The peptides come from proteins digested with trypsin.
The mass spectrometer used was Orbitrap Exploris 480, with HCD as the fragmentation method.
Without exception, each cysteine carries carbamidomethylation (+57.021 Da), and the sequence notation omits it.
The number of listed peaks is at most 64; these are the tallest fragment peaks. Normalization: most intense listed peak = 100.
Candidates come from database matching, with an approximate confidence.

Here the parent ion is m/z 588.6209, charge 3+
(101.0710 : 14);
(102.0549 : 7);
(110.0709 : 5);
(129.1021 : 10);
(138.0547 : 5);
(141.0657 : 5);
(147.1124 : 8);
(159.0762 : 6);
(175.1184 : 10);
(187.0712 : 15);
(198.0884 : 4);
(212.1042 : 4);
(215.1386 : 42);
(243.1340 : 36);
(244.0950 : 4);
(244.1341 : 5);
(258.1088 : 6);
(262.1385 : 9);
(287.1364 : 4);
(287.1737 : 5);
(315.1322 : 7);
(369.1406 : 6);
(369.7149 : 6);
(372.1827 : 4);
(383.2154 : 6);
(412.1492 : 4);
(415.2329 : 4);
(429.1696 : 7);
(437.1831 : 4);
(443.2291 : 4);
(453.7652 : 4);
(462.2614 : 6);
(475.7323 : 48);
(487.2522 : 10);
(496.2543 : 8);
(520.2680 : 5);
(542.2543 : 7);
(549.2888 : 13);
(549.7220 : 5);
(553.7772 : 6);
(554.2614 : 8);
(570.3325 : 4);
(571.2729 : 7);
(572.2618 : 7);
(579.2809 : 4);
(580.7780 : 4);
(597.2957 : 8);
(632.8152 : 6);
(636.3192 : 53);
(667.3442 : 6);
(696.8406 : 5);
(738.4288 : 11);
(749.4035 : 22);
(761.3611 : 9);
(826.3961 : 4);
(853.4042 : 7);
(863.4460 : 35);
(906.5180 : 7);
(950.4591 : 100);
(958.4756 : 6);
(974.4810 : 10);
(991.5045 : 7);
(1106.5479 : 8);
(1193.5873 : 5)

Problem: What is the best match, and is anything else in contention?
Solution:
1) IEEGAASGVPGEFHHAR (prob. 99%)

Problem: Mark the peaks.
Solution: 102.05 imm. E, 110.07 imm. H, 141.07 AS-18 internal, 159.08 AS internal, 175.12 y(1), 215.14 a(2), 243.13 b(2), 258.11 EGA internal, 287.14 GAAS internal, 372.18 b(3), 383.22 y(3), 475.73 y(8)^2, 520.27 y(4), 553.78 y(10)^2, 571.27 b(6), 597.30 y(11)^2, 632.82 y(12)^2, 667.34 y(5), 696.84 y(14)^2, 761.36 y(15)^2, 853.40 y(7), 950.46 y(8), 1106.55 y(10), 1193.59 y(11)
Apparently also in the isolation window: ADQNLSSSLDK (2+, m/z 589.29): 147.11 y(1), 187.07 b(2), 262.14 y(2), 315.13 b(3), 429.17 b(4), 542.25 b(5), 549.29 y(5), 636.32 y(6), 749.40 y(7), 863.45 y(8), 991.50 y(9)